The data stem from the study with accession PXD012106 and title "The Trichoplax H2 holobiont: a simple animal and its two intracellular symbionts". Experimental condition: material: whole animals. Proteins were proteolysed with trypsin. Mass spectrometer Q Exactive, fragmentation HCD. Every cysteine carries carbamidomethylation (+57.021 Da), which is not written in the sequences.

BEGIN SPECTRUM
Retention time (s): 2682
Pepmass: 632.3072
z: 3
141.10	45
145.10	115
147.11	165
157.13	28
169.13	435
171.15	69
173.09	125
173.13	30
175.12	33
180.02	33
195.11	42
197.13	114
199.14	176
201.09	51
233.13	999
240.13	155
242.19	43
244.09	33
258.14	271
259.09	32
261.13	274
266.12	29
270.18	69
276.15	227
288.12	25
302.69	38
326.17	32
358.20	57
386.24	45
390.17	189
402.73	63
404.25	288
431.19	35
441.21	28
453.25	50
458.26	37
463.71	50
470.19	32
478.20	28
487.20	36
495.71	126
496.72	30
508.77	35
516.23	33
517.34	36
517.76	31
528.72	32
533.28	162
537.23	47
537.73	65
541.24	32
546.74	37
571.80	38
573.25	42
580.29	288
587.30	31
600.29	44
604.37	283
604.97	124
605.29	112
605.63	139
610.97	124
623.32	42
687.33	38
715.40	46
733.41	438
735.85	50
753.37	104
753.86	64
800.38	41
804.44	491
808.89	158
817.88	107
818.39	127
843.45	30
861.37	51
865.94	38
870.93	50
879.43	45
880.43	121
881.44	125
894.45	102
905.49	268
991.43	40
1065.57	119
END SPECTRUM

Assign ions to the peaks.
- internal TA-CO, 145.10
- y1, 147.11
- internal TA, 173.09
- b2-CH4SO, 197.13
- internal AE, 201.09
- a2, 233.13
- internal IK, 242.19
- internal EN, 244.09
- y2-H2O, 258.14
- b2, 261.13
- y2, 276.15
- y5++, 302.69
- b3-CH4SO, 326.17
- y6-H2O++, 358.20
- y3-H2O, 386.24
- b3, 390.17
- y7++, 402.73
- y3, 404.25
- b7++, 431.19
- y8++, 453.25
- internal ESIK, 458.26
- b8-NH3++, 487.20
- b8++, 495.71
- y9-H2O++, 508.77
- y4, 517.34
- b9-H2O++, 537.23
- b9-NH3++, 537.73
- b10-NH3++, 573.25
- y5, 604.37
- prec-CH4SO+++, 610.97
- y6-H2O, 715.40
- y6, 733.41
- y13++, 753.37
- y7, 804.44
- y14-H2O++, 808.89
- b7, 861.37
- y8, 905.49

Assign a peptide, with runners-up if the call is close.
M(+15.99)LENKDNETAESIKEK (very strong, 99%)